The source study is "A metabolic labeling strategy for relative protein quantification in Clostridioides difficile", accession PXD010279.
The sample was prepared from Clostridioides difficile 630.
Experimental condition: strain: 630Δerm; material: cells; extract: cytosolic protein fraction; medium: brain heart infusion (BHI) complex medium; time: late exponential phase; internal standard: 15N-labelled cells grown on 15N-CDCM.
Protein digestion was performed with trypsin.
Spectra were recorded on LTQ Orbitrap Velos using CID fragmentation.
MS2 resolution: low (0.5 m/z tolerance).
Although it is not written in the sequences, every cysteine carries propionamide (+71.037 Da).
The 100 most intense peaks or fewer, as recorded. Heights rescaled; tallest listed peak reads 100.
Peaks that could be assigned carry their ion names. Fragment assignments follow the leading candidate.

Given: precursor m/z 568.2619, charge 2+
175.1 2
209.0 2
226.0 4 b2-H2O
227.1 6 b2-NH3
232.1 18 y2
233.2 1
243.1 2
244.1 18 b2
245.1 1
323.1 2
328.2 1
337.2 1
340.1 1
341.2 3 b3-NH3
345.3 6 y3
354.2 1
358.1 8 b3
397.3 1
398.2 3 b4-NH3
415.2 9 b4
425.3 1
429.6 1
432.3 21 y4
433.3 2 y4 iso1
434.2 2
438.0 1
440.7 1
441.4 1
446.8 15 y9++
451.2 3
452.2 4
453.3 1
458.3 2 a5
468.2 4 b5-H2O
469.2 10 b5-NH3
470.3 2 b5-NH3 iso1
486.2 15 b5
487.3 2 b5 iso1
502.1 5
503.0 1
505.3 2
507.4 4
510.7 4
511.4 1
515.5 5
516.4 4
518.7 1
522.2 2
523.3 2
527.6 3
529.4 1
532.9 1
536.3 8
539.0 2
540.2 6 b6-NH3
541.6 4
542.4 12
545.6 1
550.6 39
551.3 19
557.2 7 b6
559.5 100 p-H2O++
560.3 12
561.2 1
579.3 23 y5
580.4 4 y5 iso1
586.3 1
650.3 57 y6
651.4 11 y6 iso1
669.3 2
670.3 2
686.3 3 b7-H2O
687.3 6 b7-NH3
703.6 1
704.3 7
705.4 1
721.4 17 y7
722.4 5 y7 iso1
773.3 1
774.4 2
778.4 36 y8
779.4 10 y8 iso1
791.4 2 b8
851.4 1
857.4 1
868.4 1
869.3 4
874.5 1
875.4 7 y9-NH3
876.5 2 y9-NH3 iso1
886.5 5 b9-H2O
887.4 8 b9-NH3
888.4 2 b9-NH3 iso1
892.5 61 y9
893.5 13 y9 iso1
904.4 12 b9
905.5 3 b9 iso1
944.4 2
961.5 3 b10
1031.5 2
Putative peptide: DQNGAAM[+15.9949]SLGR 0.99
Modified residues: oxidation on M7 | Molecular formula: C43H74N16O18S | Theoretical neutral mass: 1134.5088 Da | Matched intensity: 74% | Measured neutral mass: 1134.509 Da